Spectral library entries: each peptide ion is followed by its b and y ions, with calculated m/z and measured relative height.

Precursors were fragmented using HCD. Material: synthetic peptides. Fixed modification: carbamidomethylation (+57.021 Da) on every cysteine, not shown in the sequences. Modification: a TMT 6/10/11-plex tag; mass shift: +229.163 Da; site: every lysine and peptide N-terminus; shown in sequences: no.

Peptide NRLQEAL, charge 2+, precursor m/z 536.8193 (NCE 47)
132.102	999	y1
203.139	531	y2
344.213	437	b1
371.232	531	b4^2
435.753	874	b5^2
471.272	125	b6^2
500.314	281	b2
613.398	624	b3
729.425	125	y6
741.457	125	b4
870.500	187	b5

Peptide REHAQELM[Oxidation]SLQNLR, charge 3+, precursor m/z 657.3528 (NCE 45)
175.119	999	y1
193.639	60	b1^2
258.161	80	b2^2
288.203	100	y2
326.690	250	b3^2
362.209	290	b4^2
386.271	120	b1
402.246	180	y3
426.238	529	b5^2
490.759	529	b6^2
515.314	110	b2
530.305	130	y4
547.301	190	b7^2
620.819	30	b8^2
643.389	190	y5
652.373	120	b3
664.335	20	b9^2
723.410	110	b4
728.372	30	y12^2
730.421	290	y6
851.469	50	b5
898.470	30	b13^2
980.511	70	b6

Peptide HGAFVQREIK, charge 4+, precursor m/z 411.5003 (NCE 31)
184.118	539	b1^2
212.629	410	b2^2
248.147	180	b3^2
321.682	60	b4^2
367.229	140	b1
376.276	230	y1
383.571	20	y7^3
387.755	60	y4^2
424.251	330	b2
426.257	10	y9^3
435.245	10	b6^2
451.785	639	y5^2
489.360	80	y2
495.288	490	b3
501.319	999	y6^2
574.853	959	y7^2
577.817	40	b8^2
610.372	210	y8^2
618.402	80	y3
638.882	160	y9^2
642.356	150	b4
741.424	20	b5

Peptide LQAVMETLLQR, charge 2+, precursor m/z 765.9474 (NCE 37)
175.119	889	y1
303.178	140	y2
343.254	999	b1
416.262	120	y3
471.313	729	b2
529.346	110	y4
542.350	609	b3
630.393	500	y5
641.418	859	b4
759.436	150	y6
772.459	420	b5
890.476	370	y7
901.501	500	b6
989.545	310	y8
1002.549	529	b7
1060.582	480	y9
1115.633	240	b8
1188.641	689	y10
1228.717	150	b9
1356.776	120	b10

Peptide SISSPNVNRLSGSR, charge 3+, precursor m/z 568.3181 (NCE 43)
175.119	629	y1
262.151	50	y2
317.202	460	b1
319.172	140	y3
338.198	50	y6^2
395.220	30	y7^2
406.204	420	y4
430.286	370	b2
444.754	60	y8^2
501.776	10	y9^2
517.318	559	b3
519.289	400	y5
550.302	200	y10^2
592.833	70	b9^2
593.818	100	y11^2
604.350	999	b4
637.334	140	y12^2
649.375	20	b10^2
675.390	10	y6
692.891	20	b11^2
693.876	100	y13^2
701.403	20	b5
721.402	30	b12^2
764.918	140	b13^2
789.433	20	y7
815.446	330	b6
914.514	30	b7
1028.557	20	b8
1099.597	20	y10
1184.658	10	b9

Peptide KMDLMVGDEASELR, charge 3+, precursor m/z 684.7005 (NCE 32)
175.119	390	y1
288.203	330	y2
294.218	50	b1^2
359.738	30	b2^2
417.246	999	y3
473.793	260	b4^2
504.278	20	y4
539.314	460	b5^2
575.315	100	y5
588.848	250	b6^2
617.359	60	b7^2
674.872	360	b8^2
704.357	200	y6
739.393	200	b9^2
774.912	160	b10^2
818.428	110	b11^2
819.384	40	y7
833.496	40	b3
876.406	300	y8
882.949	240	b12^2
939.491	90	b13^2
946.580	60	b4
975.474	150	y9
1077.620	50	b5
1106.515	90	y10
1219.599	240	y11
1334.626	20	y12

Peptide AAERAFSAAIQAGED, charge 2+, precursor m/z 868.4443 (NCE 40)
134.045	70	y1
263.087	30	y2
301.207	180	b1
320.109	50	y3
372.244	90	b2
391.146	40	y4
481.766	120	b7^2
501.287	130	b3
517.285	440	b8^2
552.804	999	b9^2
609.346	400	b10^2
657.388	70	b4
673.375	649	b11^2
708.893	110	b12^2
728.425	20	b5
737.404	80	b13^2
801.925	30	b14^2
875.494	20	b6
962.526	50	b7
1033.563	170	b8
1104.600	360	b9
1217.684	150	b10
1345.743	50	b11
1435.681	20	y14